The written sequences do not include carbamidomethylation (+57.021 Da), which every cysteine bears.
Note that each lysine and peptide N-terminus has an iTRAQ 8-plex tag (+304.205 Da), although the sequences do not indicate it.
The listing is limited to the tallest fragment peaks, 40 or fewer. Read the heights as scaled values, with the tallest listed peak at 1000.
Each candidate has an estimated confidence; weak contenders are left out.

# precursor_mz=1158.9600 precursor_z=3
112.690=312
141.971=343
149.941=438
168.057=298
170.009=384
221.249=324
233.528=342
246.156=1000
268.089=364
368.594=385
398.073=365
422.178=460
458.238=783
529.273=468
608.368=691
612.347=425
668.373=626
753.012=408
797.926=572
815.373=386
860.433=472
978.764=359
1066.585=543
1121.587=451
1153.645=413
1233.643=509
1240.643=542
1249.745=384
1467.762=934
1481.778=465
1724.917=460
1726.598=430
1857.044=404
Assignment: VGFPM[Oxidation]TISSLQLGVGSIYALFLW[Dioxidation]LAPDAR, toss-up
Annotation: 246.156 [y2] | 458.238 [y4] | 529.273 [y5] | 608.368 [b3] | 860.433 [y7] | 1066.585 [b7] | 1153.645 [b8] | 1233.643 [y10] | 1240.643 [b9] | 1467.762 [y12] | 1481.778 [b11] | 1724.917 [y15]

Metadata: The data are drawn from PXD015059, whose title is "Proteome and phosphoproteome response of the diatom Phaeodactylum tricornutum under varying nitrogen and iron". Biological source: Phaeodactylum tricornutum. Trypsin digestion, iTRAQ 8-plex labelling, fractionation, IMAC phosphopeptide enrichment for phospho runs, LC-MS/MS on LTQ Orbitrap Velos or Velos Pro. Proteolysis: trypsin. Data were collected on LTQ Orbitrap Velos.